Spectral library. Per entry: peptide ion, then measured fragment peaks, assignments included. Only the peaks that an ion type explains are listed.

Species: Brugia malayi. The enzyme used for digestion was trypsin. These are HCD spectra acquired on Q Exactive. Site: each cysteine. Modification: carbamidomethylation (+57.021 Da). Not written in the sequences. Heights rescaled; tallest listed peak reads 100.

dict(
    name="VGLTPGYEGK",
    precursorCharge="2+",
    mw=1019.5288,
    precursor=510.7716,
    ions={127.086: (7, "internal PG-28"), 129.102: (33, "a(2)"), 130.086: (10, "y(1)-17"), 136.075: (43, "immonium Y"), 143.117: (12, "internal GL-28"), 147.112: (10, "y(1)"), 155.081: (38, "internal PG"), 157.096: (20, "b(2)"), 171.112: (9, "internal GL"), 181.096: (4, "internal TP-18"), 186.123: (8, "y(2)-18"), 187.070: (5, "internal EG"), 187.107: (3, "y(2)-17"), 187.143: (8, "internal LT-28"), 193.096: (16, "internal GY-28"), 197.127: (4, "internal LT-18"), 199.106: (3, "internal TP"), 204.133: (28, "y(2)"), 215.138: (17, "internal LT"), 221.091: (8, "internal GY"), 238.117: (5, "internal TPG-18"), 254.148: (11, "internal GLT-18"), 256.127: (4, "internal TPG"), 265.116: (4, "internal YE-28"), 270.179: (14, "b(3)"), 272.159: (18, "internal GLT"), 293.111: (8, "internal YE"), 315.164: (27, "y(3)-18"), 318.143: (21, "internal PGY"), 325.659: (12, "y(6)^2"), 333.175: (11, "y(3)"), 343.232: (3, "a(4)"), 350.132: (5, "internal GYE"), 353.216: (12, "b(4)-18"), 371.227: (13, "b(4)"), 419.190: (9, "internal TPGY"), 447.185: (20, "internal PGYE"), 452.230: (4, "y(9)-18^2"), 496.237: (10, "y(4)"), 501.763: (9, "p-18^2"), 504.206: (5, "internal PGYEG"), 553.258: (18, "y(5)"), 632.300: (9, "y(6)-18"), 650.310: (100, "y(6)"), 733.348: (3, "y(7)-18"), 751.357: (29, "y(7)"), 864.440: (7, "y(8)"), 903.450: (3, "y(9)-18"), 921.462: (20, "y(9)")}
)
Conf.: 0.99

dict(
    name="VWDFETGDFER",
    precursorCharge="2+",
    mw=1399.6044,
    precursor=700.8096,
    ions={102.055: (6, "immonium E"), 112.087: (5, "immonium R-17"), 120.081: (100, "immonium F"), 158.092: (9, "y(1)-17"), 159.077: (6, "internal TG"), 159.091: (60, "immonium W"), 175.118: (36, "y(1)"), 235.107: (33, "internal DF-28"), 249.123: (11, "internal FE-28"), 258.159: (45, "a(2)"), 263.102: (12, "internal DF"), 274.102: (9, "internal TGD"), 277.117: (13, "internal FE"), 286.154: (36, "b(2)"), 287.134: (5, "y(2)-17"), 302.112: (22, "internal WD"), 304.161: (5, "y(2)"), 392.144: (5, "internal DFE"), 401.181: (25, "b(3)"), 451.228: (38, "y(3)"), 623.276: (18, "y(5)"), 724.323: (40, "y(6)"), 835.356: (7, "b(7)"), 853.366: (25, "y(7)"), 1000.435: (40, "y(8)"), 1098.440: (5, "y(9)-17"), 1115.461: (78, "y(9)")}
)
Conf.: 0.98